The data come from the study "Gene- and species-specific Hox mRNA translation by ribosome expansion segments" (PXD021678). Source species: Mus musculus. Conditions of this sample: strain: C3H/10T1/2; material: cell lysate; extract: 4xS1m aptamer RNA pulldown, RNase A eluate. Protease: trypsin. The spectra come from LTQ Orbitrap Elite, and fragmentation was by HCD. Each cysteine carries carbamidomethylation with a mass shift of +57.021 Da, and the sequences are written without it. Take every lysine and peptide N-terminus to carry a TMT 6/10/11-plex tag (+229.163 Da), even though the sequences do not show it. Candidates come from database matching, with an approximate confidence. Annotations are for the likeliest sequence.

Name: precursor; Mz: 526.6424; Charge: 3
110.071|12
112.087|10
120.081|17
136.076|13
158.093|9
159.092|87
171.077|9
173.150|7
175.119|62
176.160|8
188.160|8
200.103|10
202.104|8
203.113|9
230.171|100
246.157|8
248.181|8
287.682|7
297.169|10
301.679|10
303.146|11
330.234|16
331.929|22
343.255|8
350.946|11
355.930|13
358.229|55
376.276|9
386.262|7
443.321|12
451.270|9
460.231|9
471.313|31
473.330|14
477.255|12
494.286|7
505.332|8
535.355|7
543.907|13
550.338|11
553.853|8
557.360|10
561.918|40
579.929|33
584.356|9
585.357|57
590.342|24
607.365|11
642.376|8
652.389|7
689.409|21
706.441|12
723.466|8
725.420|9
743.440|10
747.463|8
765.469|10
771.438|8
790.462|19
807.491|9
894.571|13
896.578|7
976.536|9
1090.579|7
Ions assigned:
whole tag: 230.171
imm. W: 159.092
y1: 175.119
b3: 585.357
b1: 358.229
b2: 471.313
y4-NH3: 590.342
y5-NH3: 689.409
y6-NH3: 790.462
a1: 330.234
imm. Y: 136.076
y5: 706.441
y3-NH3: 477.255
a2: 443.321
y4: 607.365
imm. R-NH3: 112.087
a4: 743.440
a3: 557.360
y6: 807.491
y7-NH3: 976.536
y1-NH3: 158.093
b4: 771.438
y8-NH3: 1090.579
y3: 494.286
Candidates, best first:
1. QINWTVLYRR (secure, 99%)
Modified residues: only the fixed ones; Matched intensity: 58%; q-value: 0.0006; Taxon: Mus musculus